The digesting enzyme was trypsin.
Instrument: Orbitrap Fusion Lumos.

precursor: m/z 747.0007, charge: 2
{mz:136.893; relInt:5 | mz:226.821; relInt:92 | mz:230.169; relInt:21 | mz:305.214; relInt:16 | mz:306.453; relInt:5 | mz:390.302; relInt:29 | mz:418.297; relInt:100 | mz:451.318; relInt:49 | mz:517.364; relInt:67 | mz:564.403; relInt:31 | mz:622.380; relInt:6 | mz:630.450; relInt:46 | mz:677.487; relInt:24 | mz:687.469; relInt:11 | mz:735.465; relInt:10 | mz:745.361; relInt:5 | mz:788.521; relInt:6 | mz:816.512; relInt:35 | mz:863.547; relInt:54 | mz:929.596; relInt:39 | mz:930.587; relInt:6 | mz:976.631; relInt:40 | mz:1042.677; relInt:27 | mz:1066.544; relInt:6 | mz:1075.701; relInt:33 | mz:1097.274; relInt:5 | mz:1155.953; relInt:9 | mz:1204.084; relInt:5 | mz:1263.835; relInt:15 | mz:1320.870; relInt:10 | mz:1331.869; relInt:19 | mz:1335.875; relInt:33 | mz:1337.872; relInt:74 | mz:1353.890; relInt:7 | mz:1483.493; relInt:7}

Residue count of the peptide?
Residue count: 8.

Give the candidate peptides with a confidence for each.
  [TMTpro]-IVIGELLK[TMTpro] (near certain)

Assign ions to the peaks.
305.21: intact tag; 390.30: a1; 418.30: b1; 451.32: y1; 517.36: b2; 564.40: y2; 630.45: b3; 677.49: y3; 687.47: b4; 788.52: y4-H2O; 816.51: b5; 863.55: y5; 929.60: b6; 976.63: y6; 1042.68: b7; 1075.70: y7

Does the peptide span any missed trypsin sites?
None present.